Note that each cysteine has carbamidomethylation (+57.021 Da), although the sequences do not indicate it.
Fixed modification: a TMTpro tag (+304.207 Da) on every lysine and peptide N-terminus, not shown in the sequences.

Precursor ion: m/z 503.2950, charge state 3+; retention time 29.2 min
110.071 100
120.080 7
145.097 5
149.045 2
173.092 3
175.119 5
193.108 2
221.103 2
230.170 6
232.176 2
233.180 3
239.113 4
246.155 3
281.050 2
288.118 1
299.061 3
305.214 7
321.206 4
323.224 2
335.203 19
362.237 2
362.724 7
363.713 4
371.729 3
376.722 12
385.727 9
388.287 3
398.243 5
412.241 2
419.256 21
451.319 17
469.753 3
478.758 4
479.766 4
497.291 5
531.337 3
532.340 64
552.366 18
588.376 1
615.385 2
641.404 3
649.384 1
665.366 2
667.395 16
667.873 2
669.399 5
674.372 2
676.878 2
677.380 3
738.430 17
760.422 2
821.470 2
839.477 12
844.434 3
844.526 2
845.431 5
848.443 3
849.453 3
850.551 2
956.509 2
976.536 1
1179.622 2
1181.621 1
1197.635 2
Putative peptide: GGIHTADTK
Posterior probability: 99%
Elemental formula: C53[13C]14H112N14[15N]4O20 | Theoretical neutral mass: 1506.8651 Da | Precursor mass error: -1.3 ppm | Intensity explained: 78% | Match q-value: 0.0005 | Organism: Homo sapiens | Precursor neutral mass: 1506.863 Da
Fragment ions:
- imm H, 110.071
- int. TA-28, 145.097
- int. TA, 173.092
- int. HT-18, 221.103
- int. HT, 239.113
- int. TAD, 288.118
- tag ion, 305.214
- b4^2+, 335.203
- b1, 362.237
- b5-18^2+, 376.722
- b5^2+, 385.727
- b6-18^2+, 412.241
- b2, 419.256
- y1, 451.319
- b7-18^2+, 469.753
- b7^2+, 478.758
- y6-18^2+, 479.766
- precursor-18^3+, 497.291
- b3, 532.340
- y2, 552.366
- a4, 641.404
- y3-18, 649.384
- y3, 667.395
- b4, 669.399
- y4, 738.430
- y5-18, 821.470
- y5, 839.477
- b7, 956.509
- y6, 976.536

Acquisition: Species of origin: Homo sapiens. The proteins had been digested by trypsin. The measurements used Orbitrap Exploris 480 as the mass spectrometer and HCD for fragmentation.